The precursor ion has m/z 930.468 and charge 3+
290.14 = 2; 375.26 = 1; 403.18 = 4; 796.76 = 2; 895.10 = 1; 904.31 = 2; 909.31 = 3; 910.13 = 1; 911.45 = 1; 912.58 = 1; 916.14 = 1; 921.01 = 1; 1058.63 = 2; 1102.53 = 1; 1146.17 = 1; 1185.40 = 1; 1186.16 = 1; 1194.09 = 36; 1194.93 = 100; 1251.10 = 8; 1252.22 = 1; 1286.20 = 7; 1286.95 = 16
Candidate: AM(ox)ALPSSGEGLAFFTFPNIDSPTKFK (uncertain, 60%); alternatively other (uncertain, 40%)
Peak annotations:
y22^2: 1194.09
y23^2: 1251.10
y24^2: 1286.20
b3: 290.14
b4: 403.18

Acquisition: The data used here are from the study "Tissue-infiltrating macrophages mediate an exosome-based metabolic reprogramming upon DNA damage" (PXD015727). Species: Mus musculus. Experimental condition: run type: fraction series; material: bone marrow-derived macrophage conditioned medium; medium: serum-free medium; time: 24 hours culture; extract: SDS-PAGE gel slices, in-gel trypsin digest. Protease for the digest: trypsin. Instrument = LTQ Orbitrap. Fragments were measured at unit resolution, so match them within 0.5 m/z.